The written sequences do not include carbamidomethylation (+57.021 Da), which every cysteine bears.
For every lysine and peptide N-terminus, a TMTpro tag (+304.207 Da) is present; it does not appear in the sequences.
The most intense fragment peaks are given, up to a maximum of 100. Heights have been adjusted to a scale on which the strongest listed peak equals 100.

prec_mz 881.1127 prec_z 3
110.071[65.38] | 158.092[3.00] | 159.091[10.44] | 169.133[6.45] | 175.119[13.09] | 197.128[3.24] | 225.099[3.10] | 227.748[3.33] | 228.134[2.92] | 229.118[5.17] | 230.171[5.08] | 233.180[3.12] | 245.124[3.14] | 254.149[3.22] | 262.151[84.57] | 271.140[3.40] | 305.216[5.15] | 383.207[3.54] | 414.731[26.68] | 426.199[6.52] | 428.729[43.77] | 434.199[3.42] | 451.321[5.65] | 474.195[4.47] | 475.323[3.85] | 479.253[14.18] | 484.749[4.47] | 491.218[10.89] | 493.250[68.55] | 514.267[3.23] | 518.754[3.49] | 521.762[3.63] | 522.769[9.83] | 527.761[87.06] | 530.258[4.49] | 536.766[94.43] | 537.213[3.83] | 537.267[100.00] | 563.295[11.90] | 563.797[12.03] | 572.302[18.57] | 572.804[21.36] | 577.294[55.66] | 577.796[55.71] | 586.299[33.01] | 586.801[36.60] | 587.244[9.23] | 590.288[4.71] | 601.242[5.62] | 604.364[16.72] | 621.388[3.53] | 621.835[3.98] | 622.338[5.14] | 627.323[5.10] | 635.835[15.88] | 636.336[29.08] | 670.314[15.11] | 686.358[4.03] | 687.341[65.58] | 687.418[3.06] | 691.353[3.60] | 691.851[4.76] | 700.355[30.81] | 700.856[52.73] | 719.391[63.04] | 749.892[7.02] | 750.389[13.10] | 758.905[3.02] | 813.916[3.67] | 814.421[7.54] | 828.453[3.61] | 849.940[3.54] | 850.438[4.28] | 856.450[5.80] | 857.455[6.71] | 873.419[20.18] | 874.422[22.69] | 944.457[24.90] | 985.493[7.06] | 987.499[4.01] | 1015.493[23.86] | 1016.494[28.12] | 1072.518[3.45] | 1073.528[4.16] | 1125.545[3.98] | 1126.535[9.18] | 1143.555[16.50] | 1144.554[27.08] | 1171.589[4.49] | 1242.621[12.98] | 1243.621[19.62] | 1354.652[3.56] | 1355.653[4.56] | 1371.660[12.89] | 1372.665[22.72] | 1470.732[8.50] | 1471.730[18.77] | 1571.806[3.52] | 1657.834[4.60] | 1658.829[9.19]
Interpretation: GLEDHESVVEVQAAWPVGGDSR (confidence 99%)
PTMs: only the fixed ones
Share of listed intensity explained: 75%
Bonds covered: 19 of 21
Protein match: Growth factor receptor-bound protein 7 (GRB7, Q14451)
Taxon: Homo sapiens
Residues whose order the peaks leave open: G1-L2, G19-D20
Peaks accounted for: 537.267 b7++ 13C, 536.766 b7++, 527.761 b7-H2O++, 262.151 y2, 493.250 b6++, 687.341 y7, 110.071 immonium H, 719.391 b4, 577.796 b8-H2O++ 13C, 577.294 b8-H2O++, 428.729 b5++, 586.801 b8++ 13C, 586.299 b8++, 700.355 b10++, 1016.494 y10 13C, 944.457 y9, 1015.493 y10, 873.419 y8, 1243.621 y12 13C, 604.364 b3, 1143.555 y11, 635.835 b9++, 670.314 y7-NH3, 175.119 y1, 1242.621 y12, 1371.660 y13, 491.218 y5, 159.091 immonium W, 1126.535 y11-NH3, 1470.732 y14, 985.493 b6, 749.892 b11++, 426.199 internal PVGGD, 169.133 internal PV-CO, 856.450 b5, 229.118 internal VE, 305.216 tag ion, 691.851 b10-H2O++ 13C, 590.288 y6, 1355.653 y13-NH3 13C, 1171.589 b8, 474.195 y5-NH3, 1073.528 b7 13C, 1125.545 y11-H2O, 475.323 b2, 813.916 b12++, 828.453 a5, 691.353 b10-H2O++, 1354.652 y13-NH3, 383.207 internal WPV, 1072.518 b7, 434.199 y4, 271.140 internal QAA, 197.128 internal PV, 254.149 internal PVG, 245.124 y2-NH3, 158.092 y1-NH3, 228.134 internal VQ

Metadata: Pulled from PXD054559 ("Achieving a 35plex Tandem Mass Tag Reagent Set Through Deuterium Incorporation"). The sample derives from Homo sapiens. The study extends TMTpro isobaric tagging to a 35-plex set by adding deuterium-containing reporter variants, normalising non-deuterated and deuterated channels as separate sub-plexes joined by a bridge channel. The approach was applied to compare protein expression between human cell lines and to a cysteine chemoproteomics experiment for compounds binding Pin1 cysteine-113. Conditions of this sample: material: cells. The digest was prepared with trypsin. The experiment used HCD for fragmentation.